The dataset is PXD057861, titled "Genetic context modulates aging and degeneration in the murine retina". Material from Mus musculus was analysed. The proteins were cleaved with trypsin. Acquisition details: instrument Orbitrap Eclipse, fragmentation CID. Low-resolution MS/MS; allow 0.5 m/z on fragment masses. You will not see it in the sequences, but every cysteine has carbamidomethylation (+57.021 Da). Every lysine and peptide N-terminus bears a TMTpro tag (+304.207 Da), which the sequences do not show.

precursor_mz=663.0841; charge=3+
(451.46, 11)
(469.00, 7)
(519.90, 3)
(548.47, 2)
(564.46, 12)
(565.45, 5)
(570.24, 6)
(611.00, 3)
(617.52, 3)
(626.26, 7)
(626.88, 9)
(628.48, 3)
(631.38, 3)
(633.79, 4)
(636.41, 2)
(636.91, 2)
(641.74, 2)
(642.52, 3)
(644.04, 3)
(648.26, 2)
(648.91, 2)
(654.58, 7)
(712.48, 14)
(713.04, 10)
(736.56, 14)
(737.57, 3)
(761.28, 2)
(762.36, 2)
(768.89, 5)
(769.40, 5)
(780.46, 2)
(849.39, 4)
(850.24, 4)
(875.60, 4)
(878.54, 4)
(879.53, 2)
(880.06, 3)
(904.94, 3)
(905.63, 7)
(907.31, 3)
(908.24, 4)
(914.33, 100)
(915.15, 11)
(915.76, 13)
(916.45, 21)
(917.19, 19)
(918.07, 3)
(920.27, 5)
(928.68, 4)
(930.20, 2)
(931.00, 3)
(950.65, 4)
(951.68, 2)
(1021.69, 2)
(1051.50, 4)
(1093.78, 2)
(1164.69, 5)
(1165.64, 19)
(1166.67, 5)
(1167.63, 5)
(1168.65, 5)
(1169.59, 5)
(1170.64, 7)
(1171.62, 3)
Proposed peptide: KAQTTLGDLK 99%
Modified residues: only the fixed ones; Intensity explained: 16%; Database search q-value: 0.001; Protein: Complexin-3 (Cplx3, Q8R1B5); Species: Mus musculus; Neutral mass: 1986.230 Da
Annotated peaks: y1 (451.46) | y2 (564.46) | y4 (736.56) | y6 (950.65) | b6++ (626.88) | b8++ (712.48) | y2 13C (565.45) | y6 13C (951.68)